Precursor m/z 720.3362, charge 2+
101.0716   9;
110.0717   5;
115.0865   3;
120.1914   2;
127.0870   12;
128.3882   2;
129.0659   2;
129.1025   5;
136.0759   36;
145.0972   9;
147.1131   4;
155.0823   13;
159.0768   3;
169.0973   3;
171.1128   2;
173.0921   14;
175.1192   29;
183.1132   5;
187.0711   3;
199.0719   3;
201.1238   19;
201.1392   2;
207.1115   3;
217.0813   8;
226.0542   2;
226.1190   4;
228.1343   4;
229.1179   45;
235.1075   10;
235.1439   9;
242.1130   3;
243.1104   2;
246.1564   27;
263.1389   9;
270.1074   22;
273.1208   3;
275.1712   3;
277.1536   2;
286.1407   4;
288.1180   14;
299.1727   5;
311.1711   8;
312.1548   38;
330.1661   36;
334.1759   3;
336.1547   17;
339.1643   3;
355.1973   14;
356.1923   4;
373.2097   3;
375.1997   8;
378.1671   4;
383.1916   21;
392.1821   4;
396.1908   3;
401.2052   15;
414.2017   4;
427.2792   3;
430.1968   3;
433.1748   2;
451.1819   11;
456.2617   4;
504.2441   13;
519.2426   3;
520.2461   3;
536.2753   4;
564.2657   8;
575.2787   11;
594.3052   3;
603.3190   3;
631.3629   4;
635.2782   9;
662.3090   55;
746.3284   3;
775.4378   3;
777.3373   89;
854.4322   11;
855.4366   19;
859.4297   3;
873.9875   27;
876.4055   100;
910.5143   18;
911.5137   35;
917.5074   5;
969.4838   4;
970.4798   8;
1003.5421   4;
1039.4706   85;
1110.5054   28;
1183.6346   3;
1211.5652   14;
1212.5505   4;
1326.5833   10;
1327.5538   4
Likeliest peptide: LDTAYVDSAEEAR
Estimated probability: 0.99
PTMs: none
Chemical formula: C60H94N16O25
Theoretical neutral mass: 1438.6576 Da
Mass error: +0.2 ppm
Cleavages seen: 12 of 12
Stretches of unproven order: none
Peak identities: 876.4055: y8, 777.3373: y7, 1039.4706: y9, 662.3090: y6, 229.1179: b2, 312.1548: b3-H2O, 136.0759: Y immonium, 330.1661: b3, 175.1192: y1, 1110.5054: y10, 246.1564: y2, 270.1074: int. DTA-H2O, 383.1916: b4-H2O, 201.1238: a2, 336.1547: int. TAY, 401.2052: b4, 1211.5652: y11, 288.1180: int. DTA, 173.0921: int. TA, 155.0823: int. TA-H2O, 504.2441: y4, 575.2787: y5, 451.1819: int. DTAY, 235.1075: int. AY, 1326.5833: y12, 145.0972: int. TA-CO, 263.1389: int. YV, 235.1439: int. YV-CO, 217.0813: int. DT, 375.1997: y3, 564.2657: b5, 536.2753: a5, 378.1671: int. YVD, 430.1968: y8-NH3(2+), 207.1115: int. AY-CO, 334.1759: int. AYV, 199.0719: int. DT-H2O, 159.0768: int. SA, 373.2097: a4

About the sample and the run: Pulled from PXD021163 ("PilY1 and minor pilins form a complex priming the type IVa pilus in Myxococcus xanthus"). Biological source: Myxococcus xanthus DK 1622. Sample details: strain: DK1622 derivative. The proteins had been digested by trypsin. The experiment used Q Exactive as its mass spectrometer.